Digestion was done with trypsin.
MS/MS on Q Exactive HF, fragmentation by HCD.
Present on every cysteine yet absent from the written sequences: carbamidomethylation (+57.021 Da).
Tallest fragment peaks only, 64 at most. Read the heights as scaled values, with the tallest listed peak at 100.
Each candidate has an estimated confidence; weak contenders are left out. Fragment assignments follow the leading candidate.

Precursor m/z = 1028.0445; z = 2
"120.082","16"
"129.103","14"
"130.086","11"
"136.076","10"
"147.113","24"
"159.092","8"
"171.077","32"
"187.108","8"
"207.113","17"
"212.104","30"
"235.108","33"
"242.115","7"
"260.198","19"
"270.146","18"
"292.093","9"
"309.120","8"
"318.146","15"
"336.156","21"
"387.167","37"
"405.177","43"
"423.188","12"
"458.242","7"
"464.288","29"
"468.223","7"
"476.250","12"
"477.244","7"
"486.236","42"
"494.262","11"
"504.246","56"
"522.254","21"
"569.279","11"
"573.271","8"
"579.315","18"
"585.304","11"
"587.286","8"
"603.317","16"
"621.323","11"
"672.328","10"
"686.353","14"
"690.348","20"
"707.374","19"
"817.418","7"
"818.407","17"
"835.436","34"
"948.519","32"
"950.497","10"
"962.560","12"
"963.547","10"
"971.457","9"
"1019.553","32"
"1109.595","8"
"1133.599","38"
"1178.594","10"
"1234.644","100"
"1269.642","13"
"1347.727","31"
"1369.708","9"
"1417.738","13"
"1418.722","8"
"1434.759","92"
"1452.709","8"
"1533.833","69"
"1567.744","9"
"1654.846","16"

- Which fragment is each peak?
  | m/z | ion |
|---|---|
| 147.113 | y1 |
| 260.198 | y2 |
| 464.288 | y4 |
| 579.315 | y5 |
| 707.374 | y6 |
| 835.436 | y7 |
| 948.519 | y8 |
| 1019.553 | y9 |
| 1133.599 | y10 |
| 1234.644 | y11 |
| 1347.727 | y12 |
| 1434.759 | y13 |
| 1533.833 | y14 |
| 235.108 | b2 |
| 336.156 | b3 |
| 423.188 | b4 |
| 522.254 | b5 |
| 621.323 | b6 |
| 129.103 | y1-H2O |
| 130.086 | y1-NH3 |
| 817.418 | y7-H2O |
| 818.407 | y7-NH3 |
| 1417.738 | y13-NH3 |
| 318.146 | b3-H2O |
| 405.177 | b4-H2O |
| 504.246 | b5-H2O |
| 603.317 | b6-H2O |
| 690.348 | b7-H2O |
| 207.113 | a2 |
| 494.262 | a5 |
| 187.108 | int SV |
| 120.082 | immonium F |

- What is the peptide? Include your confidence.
  SFTSVVSITNALQQDGFIK, 99%